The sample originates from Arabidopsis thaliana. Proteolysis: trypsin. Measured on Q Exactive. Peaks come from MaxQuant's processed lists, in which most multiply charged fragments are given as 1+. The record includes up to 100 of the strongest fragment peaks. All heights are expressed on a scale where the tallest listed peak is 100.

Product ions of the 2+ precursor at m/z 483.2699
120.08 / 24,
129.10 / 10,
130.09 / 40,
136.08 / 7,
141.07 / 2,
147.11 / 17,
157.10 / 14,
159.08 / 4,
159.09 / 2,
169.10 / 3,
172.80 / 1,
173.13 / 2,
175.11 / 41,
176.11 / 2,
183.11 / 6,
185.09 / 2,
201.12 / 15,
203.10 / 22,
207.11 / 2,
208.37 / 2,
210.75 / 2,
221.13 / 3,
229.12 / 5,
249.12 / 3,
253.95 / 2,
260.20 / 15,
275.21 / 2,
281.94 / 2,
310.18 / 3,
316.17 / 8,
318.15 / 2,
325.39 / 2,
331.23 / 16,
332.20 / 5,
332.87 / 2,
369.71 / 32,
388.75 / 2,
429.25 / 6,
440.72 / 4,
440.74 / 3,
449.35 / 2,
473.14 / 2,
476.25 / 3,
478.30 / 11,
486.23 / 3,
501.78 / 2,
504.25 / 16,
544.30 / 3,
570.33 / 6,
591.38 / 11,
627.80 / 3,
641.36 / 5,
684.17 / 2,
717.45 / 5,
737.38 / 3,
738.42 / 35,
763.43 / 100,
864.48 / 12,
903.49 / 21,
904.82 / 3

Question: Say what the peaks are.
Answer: {"147.11": "y1+ +K", "260.20": "y2+ +I", "331.23": "y3+ +A", "478.30": "y4+ +F", "591.38": "y5+ +L", "763.43": "y7+ +GD", "864.48": "y8+ +T", "203.10": "b2+ +TT", "129.10": "y1-H2O+", "130.09": "y1-NH3+", "185.09": "b2-H2O+", "175.11": "a2+", "141.07": "internal TG-H2O", "159.08": "internal TG", "201.12": "internal DL-CO", "229.12": "internal DL", "332.20": "internal LFA", "120.08": "imm F"}

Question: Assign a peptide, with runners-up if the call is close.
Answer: {"TTGDLFAIK": 0.99}